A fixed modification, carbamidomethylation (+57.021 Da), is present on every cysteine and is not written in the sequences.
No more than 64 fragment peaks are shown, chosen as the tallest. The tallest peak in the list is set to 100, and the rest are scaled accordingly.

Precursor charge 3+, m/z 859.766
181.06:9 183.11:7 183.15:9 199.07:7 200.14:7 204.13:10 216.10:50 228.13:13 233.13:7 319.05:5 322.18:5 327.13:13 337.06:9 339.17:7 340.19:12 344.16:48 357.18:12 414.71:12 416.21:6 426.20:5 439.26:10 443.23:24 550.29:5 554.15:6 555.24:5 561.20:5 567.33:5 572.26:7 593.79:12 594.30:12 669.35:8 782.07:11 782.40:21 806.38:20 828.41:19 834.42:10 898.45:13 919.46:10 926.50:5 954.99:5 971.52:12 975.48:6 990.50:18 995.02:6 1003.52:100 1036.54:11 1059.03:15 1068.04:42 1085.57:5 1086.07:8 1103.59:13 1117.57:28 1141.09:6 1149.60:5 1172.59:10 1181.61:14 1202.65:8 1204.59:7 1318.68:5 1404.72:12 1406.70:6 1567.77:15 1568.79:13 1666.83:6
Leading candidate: SQQVEPIEVYSDVLALSM[+15.9949]RPDGK (99%)
Mods: oxidation on M18
Chemical formula: C111H181N29O39S
Monoisotopic mass: 2576.2792 Da
Explained intensity: 74%
Protein: Periodic tryptophan protein 2 (PWP2, P25635)
Measured neutral mass: 2576.276 Da
Order not shown by the fragments: S1-Q2, S11-D12, S17-R19, P20-D21, G22-K23
Assigned peaks: 199.07 = b2-NH3 | 200.14 = int. QV-CO | 204.13 = y2 | 216.10 = b2 | 228.13 = int. QV | 327.13 = b3-NH3 | 339.17 = int. QVE-H2O | 340.19 = int. EPI | 344.16 = b3 | 357.18 = int. QVE | 416.21 = y4 | 426.20 = b4-NH3 | 439.26 = int. VEPI | 443.23 = b4 | 555.24 = b5-NH3 | 572.26 = b5 | 782.40 = b7 | 806.38 = y7 | 898.45 = y16++ | 919.46 = y8 | 926.50 = y9-CH4SO | 954.99 = y17++ | 971.52 = y18-CH4SO++ | 990.50 = y9 | 995.02 = y18-NH3++ | 1003.52 = y18++ | 1059.03 = y19-H2O++ | 1068.04 = y19++ | 1085.57 = y10-H2O | 1103.59 = y10 | 1117.57 = y20++ | 1149.60 = y21-CH4SO++ | 1172.59 = y21-H2O++ | 1181.61 = y21++ | 1202.65 = y11 | 1404.72 = y13 | 1567.77 = y14 | 1666.83 = y15

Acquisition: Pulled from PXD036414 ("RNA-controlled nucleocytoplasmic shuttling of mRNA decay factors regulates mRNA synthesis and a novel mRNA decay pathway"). Taxonomy: Saccharomyces cerevisiae. Enzyme: trypsin. Run on Q Exactive, fragmented with HCD.